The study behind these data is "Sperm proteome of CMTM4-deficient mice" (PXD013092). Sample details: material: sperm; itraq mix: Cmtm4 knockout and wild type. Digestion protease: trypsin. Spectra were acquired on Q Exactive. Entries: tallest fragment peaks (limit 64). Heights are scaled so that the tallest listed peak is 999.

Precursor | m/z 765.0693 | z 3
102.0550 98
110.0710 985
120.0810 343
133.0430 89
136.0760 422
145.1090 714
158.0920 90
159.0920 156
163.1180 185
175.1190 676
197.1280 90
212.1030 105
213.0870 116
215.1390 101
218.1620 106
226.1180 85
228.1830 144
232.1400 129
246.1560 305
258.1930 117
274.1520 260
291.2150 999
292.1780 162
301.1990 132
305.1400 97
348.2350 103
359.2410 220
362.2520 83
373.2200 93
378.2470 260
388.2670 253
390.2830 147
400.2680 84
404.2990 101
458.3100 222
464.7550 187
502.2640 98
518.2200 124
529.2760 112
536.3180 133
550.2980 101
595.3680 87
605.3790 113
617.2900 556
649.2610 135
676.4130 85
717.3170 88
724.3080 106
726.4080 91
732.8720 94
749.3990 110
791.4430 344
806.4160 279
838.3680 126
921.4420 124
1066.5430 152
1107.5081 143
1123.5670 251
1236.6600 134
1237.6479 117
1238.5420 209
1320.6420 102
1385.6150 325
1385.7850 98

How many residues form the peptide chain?
19 residues in total.

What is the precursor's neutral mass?
2292.186 Da, the result of (m/z minus 1.00728) times 3.

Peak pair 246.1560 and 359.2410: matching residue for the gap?
gap=113.0850; residue=leucine or isoleucine (L/I); residue mass=113.0841

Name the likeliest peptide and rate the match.
1. (itraq4)-TIVFADHELGPNEMHLVAR (99%)

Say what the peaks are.
110.0710: imm H, 145.1090: cleaved tag, 175.1190: y1+, 791.4430: b6+, 120.0810: imm F, 246.1560: b1+, 1123.5670: y10+, 458.3100: b3+, 359.2410: b2+, 464.7550: b7++, 1066.5430: y9+, 1236.6600: y11+, 605.3790: b4+, 529.2760: b8++, 218.1620: a1+, 102.0550: imm E, 726.4080: y6+, 158.0920: y1-NH3+, 595.3680: y5+, 676.4130: b5+

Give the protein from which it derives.
Fibrous sheath-interacting protein 2 (Fsip2, A2ARZ3), residues 3447 to 3465.

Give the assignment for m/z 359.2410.
m/z 359.2410 is b2+: the first 2 residues (TI), charge 1+.

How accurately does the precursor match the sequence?
The expected m/z is 765.0675, making the error +2.4 ppm.